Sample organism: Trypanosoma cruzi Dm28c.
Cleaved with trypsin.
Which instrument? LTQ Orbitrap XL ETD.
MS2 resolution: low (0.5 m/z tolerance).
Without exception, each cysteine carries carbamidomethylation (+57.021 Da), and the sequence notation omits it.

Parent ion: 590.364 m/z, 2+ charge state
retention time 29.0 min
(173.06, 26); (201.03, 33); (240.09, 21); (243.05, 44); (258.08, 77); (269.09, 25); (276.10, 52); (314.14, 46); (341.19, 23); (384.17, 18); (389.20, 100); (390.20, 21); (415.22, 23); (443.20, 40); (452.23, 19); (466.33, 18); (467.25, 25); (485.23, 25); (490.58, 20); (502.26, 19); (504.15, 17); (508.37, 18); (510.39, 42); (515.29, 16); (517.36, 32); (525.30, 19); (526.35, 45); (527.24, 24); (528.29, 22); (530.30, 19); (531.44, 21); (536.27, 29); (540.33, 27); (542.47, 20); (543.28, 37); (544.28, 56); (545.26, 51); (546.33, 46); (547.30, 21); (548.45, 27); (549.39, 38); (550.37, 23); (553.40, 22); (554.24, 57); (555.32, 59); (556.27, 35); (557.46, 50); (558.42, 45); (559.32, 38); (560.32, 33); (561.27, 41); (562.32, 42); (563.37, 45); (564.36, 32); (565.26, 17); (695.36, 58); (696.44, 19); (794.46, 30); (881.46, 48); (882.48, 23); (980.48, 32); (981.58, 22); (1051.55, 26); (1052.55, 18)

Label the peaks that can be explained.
{"y3": 341.19, "y4-NH3": 452.23, "b5-H2O": 467.25, "b5": 485.23, "y10^2": 526.35, "y6": 695.36, "y6 iso1": 696.44, "y7": 794.46, "y8": 881.46, "y8 iso1": 882.48, "y9": 980.48, "y9 iso1": 981.58, "y10": 1051.55, "y10 iso1": 1052.55}

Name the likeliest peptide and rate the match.
KAVSVLLQHGK, 0.99

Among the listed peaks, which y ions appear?
y3, y6, y7, y8, y9 and y10.

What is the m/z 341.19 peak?
The ion at m/z 341.19 is y3, corresponding to the last 3 residues (HGK), charge 1+.

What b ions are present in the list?
b5.